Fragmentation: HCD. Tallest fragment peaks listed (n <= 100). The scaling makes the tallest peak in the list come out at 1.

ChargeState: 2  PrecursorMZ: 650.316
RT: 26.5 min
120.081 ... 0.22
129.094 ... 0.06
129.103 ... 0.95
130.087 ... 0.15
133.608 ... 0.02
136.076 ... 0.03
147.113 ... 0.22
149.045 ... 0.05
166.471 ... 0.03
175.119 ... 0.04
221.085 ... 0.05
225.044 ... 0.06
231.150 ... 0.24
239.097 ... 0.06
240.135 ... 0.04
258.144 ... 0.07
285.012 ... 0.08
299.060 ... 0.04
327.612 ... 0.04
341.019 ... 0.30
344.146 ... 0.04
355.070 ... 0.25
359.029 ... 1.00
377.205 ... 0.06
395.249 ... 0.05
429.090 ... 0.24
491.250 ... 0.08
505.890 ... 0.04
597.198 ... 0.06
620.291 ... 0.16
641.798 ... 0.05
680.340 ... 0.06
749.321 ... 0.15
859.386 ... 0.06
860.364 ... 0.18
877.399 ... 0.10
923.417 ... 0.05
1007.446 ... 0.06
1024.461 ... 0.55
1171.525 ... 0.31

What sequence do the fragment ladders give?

Precursor m/z 650.316 at 2+ works out to 1298.617 Da neutral mass.

For the y series, read from the C-terminus and start from water plus a proton (19.018):
y1 147.113: +128.095 = K
y3 377.205: +230.092 = tentatively E + T, or M + V, order unknown
y4 491.250: +114.045 = N
y5 620.291: +129.041 = E
y6 749.321: +129.030 = E
y7 877.399: +128.078 = Q
y9 1171.525: +294.126 = tentatively F + F
Between the last y ion and the whole peptide (MH+): 128.10 = K

b ladder, read from the N-terminal end, beginning with a proton (1.007):
b 680.340: +679.333 = a gap that this step does not resolve
b 923.417: +243.077 = tentatively D + Q, or E + N, order unknown
b 1024.461: +101.044 = T
Whole peptide (MH+, less water) minus the last b ion: 257.15 = tentatively E + K, or R + T, order unknown

b 1024.461 plus y 147.113 differs from the neutral mass plus two protons by 129.06 = E

Together the steps give K[gap 294.126]QEENTEK, with each open stretch written as its mass.

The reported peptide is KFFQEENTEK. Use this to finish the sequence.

294.126 = FF (calculated 294.137)
Total: 1298.614 Da calculated, 1298.617 Da from the precursor.

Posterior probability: 99%
Annotated peaks: y1 at 147.113 | y3 at 377.205 | y4 at 491.250 | y5 at 620.291 | y6 at 749.321 | y7 at 877.399 | y9 at 1171.525 | b5 at 680.340 | b7 at 923.417 | b8 at 1024.461 | y1-H2O at 129.103 | y1-NH3 at 130.087 | y2-H2O at 258.144 | y7-H2O at 859.386 | y7-NH3 at 860.364 | b8-NH3 at 1007.446 | a3 at 395.249 | prec-NH3(2+) at 641.798 | imm. F at 120.081